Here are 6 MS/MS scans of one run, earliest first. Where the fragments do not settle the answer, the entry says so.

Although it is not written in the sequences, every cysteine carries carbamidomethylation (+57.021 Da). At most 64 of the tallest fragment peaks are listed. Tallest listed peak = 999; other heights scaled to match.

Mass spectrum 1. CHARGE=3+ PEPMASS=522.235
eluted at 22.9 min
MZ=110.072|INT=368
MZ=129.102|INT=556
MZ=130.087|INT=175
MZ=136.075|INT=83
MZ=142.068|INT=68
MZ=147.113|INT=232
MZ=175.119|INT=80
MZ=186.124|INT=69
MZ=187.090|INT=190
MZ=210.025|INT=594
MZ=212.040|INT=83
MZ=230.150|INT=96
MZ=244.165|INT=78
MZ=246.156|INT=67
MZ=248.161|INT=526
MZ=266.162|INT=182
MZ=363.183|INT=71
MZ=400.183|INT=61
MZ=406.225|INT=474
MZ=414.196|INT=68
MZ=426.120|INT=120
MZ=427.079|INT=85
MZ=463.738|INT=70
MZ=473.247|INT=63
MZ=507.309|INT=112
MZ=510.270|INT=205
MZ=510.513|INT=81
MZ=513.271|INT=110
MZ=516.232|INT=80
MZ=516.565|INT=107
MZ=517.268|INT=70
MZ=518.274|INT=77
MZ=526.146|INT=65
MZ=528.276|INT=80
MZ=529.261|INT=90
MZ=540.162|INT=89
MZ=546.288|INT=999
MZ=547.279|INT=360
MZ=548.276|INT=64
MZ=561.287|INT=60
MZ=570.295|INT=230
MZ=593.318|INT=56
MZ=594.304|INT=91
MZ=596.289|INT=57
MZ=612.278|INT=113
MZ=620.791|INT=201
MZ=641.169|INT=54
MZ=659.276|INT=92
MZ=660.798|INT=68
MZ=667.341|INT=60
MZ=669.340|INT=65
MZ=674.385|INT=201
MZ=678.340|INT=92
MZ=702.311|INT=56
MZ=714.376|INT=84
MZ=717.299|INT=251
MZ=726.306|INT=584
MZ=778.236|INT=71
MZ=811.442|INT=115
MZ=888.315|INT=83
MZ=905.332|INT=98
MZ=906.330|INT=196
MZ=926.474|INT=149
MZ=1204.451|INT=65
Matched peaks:
546.288 y5
129.102 y1-H2O
248.161 y2
406.225 y7++
110.072 immonium H
147.113 y1
674.385 y6
130.087 y1-NH3
926.474 y8
811.442 y7
513.271 y9++
516.565 prec-NH3+++
230.150 y2-H2O
659.276 b11++
529.261 y5-NH3
136.075 immonium Y
528.276 y5-H2O
516.232 prec-H2O+++
463.738 y8++
400.183 int(PSNT)
Ranked matches: {"YTCN[Deamidated]VDHKPSNTK": "55%", "YTCNVDHKPSNTK at M+1": "35%"}

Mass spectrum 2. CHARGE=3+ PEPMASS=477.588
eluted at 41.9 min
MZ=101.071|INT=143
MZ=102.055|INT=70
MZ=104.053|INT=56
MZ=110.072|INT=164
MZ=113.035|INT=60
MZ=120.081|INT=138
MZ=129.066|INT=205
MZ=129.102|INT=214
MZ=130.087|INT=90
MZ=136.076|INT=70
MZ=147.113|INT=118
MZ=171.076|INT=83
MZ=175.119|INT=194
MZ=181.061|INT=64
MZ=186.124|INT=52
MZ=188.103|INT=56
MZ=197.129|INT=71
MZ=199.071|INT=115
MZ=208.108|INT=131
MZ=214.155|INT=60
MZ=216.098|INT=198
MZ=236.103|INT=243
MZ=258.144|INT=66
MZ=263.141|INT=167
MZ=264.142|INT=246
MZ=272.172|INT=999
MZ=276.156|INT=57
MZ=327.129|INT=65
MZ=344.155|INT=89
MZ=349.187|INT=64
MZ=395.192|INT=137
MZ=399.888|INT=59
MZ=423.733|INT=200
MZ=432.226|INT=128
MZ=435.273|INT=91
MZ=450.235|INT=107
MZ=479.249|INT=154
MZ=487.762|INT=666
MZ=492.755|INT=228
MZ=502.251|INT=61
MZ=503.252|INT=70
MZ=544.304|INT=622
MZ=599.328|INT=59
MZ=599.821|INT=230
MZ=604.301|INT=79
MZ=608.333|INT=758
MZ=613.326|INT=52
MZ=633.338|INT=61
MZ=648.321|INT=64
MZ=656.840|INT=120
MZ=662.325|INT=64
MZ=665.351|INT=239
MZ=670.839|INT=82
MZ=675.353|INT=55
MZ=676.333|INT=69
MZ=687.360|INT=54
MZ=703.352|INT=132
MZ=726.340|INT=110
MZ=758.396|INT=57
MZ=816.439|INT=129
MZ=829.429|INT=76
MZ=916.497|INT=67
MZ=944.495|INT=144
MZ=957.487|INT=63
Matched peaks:
272.172 y2
608.333 y10++
487.762 y8++
544.304 y9++
665.351 y11++
599.821 y10-NH3++
423.733 y7++
216.098 b2
175.119 y1
479.249 y8-NH3++
101.071 immonium Q
120.081 immonium F
656.840 y11-NH3++
199.071 b2-NH3
344.155 b3
829.429 y7-NH3
102.055 immonium E
327.129 b3-NH3
957.487 y8-NH3
599.328 y10-H2O++
758.396 y6-NH3
188.103 a2
687.360 y5-NH3
Ranked matches: {"TNQIQAAFREPR": "99%"}
Protein match: Small ribosomal subunit protein uS2 (RPSA, P08865) | Order taken from the database: A6-E10

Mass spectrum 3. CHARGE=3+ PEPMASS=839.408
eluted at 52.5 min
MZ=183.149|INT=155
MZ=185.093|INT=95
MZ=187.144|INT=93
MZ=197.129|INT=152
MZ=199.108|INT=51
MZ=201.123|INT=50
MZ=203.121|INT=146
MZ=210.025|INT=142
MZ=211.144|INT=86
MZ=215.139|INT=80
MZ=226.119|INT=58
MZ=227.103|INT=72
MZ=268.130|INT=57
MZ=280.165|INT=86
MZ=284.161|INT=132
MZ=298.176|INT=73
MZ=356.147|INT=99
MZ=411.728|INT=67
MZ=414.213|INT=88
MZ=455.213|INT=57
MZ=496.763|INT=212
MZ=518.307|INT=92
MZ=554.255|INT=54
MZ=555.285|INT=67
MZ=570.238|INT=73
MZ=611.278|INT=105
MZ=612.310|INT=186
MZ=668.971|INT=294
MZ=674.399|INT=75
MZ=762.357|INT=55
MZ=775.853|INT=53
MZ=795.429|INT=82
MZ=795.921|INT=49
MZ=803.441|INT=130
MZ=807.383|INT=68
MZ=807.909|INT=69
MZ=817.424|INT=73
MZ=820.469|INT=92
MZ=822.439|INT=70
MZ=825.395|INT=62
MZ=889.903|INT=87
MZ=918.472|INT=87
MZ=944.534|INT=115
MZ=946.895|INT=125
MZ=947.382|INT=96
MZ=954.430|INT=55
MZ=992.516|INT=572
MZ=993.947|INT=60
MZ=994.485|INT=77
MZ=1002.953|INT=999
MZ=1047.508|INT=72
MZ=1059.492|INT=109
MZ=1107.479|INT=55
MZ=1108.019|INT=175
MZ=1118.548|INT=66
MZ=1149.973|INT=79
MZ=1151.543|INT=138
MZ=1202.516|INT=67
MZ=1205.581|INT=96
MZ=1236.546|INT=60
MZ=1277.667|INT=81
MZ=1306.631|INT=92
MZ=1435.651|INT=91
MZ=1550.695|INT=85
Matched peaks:
1002.953 y18++
1108.019 y20++
183.149 int(PL-CO)
197.129 b2-H2O
1151.543 y21++
284.161 b3-H2O
803.441 y7
1059.492 y19++
356.147 int(PEE)
1205.581 y11
185.093 int(SP)
187.144 a2
518.307 y4
1306.631 y12
1435.651 y13
918.472 y8
889.903 y16++
211.144 int(PL)
280.165 int(SPL-H2O)
1550.695 y14
215.139 b2
674.399 y6
298.176 int(SPL)
227.103 int(PE)
1047.508 y9
1118.548 y10
825.395 y15++
993.947 y18-H2O++
455.213 int(PEEV)
954.430 y17++
775.853 y14++
199.108 int(PE-CO)
Ranked matches: {"LTSPLPEEVDETSAEDEGVSQRK": "99%"}
Protein match: Chloride intracellular channel protein 1 (CLIC1, O00299) | Order taken from the database: L1-T2, G18-V19, S20-K23

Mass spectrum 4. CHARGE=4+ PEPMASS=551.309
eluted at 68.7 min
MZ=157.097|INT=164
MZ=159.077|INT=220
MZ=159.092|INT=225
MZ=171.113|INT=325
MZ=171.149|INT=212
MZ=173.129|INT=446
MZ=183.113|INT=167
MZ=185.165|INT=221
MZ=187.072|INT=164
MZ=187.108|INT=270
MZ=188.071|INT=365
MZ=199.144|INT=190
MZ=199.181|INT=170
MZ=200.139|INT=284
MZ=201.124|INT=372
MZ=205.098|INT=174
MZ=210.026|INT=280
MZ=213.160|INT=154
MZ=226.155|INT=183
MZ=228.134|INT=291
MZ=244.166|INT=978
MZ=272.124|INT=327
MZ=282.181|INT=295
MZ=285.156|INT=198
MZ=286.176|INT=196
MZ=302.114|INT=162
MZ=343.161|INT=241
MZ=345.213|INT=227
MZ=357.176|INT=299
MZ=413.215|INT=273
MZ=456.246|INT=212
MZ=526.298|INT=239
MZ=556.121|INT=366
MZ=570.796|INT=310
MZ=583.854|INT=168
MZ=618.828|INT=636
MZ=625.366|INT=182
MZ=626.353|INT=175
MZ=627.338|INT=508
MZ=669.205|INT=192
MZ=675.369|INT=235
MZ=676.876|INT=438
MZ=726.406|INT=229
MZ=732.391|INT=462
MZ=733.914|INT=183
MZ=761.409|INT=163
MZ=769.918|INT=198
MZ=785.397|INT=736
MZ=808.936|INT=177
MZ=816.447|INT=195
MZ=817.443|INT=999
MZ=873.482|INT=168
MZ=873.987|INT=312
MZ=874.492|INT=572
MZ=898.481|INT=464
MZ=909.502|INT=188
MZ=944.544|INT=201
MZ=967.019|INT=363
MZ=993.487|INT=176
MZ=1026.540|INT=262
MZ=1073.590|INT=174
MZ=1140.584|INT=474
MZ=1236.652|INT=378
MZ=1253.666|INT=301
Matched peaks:
817.443 y14++
244.166 y2
618.828 y10++
874.492 y15++ isotope
732.391 y12++
1236.652 y10
967.019 y17++
272.124 int(GVD)
171.113 b2
873.987 y15++
357.176 int(DALG)
343.161 int(GVDA)
675.369 y11++
345.213 y3
456.246 b5
944.544 y8
285.156 int(GLN)
816.447 y7
909.502 y16++
226.155 y2-H2O
808.936 y14-NH3++
626.353 b7
1073.590 y9
Ranked matches: {"LGVDALGLNIYEKDDKLTPK": "90%"}
Protein match: Ezrin (EZR, P15311) | Order taken from the database: L1-G2, D14-L17, P19-K20

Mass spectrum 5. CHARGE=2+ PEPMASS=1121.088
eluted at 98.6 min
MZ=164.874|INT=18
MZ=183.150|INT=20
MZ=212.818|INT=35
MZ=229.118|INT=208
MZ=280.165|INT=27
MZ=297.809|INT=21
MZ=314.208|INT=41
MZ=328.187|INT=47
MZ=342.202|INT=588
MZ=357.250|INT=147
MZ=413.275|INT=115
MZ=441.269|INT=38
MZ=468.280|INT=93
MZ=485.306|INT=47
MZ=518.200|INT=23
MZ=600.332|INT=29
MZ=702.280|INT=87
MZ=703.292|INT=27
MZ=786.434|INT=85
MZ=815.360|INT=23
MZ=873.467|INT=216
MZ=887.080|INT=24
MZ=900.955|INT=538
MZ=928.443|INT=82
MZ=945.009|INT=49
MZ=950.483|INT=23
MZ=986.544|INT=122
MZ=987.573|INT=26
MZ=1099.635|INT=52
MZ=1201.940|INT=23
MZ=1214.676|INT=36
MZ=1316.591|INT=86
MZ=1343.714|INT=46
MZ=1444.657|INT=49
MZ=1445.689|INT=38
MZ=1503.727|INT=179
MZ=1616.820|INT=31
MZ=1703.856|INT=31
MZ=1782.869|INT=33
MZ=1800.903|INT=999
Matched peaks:
1800.903 y16
342.202 b3
900.955 y16++
873.467 y8
229.118 b2
1503.727 y13
357.250 y3
986.544 y9
413.275 a4
468.280 y4-NH3
702.280 int(PSLCED)
786.434 y7
1099.635 y10
328.187 int(DLV)
485.306 y4
1343.714 y12
314.208 a3
441.269 b4
1214.676 y11
1782.869 y16-H2O
1703.856 y15
1616.820 y14
600.332 y5
950.483 y17++
Ranked matches: {"IDLVPSLCEDLLSSVDQPLK": "99%"}
Protein match: F-actin-capping protein subunit beta (CAPZB, P47756) | Order taken from the database: I1-D2, S14-V15, P18-K20

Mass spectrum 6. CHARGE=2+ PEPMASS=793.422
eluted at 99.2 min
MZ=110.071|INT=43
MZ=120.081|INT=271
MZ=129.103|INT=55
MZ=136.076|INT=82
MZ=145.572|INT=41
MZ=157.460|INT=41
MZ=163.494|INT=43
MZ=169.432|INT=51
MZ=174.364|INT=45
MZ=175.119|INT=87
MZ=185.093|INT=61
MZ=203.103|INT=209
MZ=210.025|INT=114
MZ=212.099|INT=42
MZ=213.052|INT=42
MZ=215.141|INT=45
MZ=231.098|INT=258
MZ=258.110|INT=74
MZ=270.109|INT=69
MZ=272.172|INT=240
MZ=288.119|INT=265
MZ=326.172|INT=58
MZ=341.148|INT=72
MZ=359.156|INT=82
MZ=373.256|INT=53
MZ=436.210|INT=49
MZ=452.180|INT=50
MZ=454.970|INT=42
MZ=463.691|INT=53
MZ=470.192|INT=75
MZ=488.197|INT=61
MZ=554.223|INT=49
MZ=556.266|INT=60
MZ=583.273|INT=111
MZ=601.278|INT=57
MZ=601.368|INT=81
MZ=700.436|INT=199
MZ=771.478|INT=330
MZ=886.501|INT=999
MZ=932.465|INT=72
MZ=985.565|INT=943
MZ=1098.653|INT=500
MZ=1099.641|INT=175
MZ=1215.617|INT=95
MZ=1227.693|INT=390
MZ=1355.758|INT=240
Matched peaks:
886.501 y8
985.565 y9
1098.653 y10
1227.693 y11
771.478 y7
288.119 b3
231.098 b2
1355.758 y13
203.103 a2
700.436 y6
583.273 b6-H2O
175.119 y1
359.156 b4
601.368 y5
470.192 b5-H2O
258.110 int(EGA)
341.148 b4-H2O
270.109 b3-H2O
488.197 b5
601.278 b6
373.256 y3
Ranked matches: {"TEGAELVDAVLDVVR": "99%"}
Order taken from the database: T1-E2, L11-D12

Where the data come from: The origin of the sample is Homo sapiens. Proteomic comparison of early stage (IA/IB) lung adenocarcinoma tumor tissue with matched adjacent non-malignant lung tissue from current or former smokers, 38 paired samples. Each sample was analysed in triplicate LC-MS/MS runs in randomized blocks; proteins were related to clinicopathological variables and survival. The sample: material: lung tissue; clinical group: lung adenocarcinoma tumor; method: nanoLC-MS/MS, Q Exactive Plus, data-dependent, label-free. Fragmentation | HCD.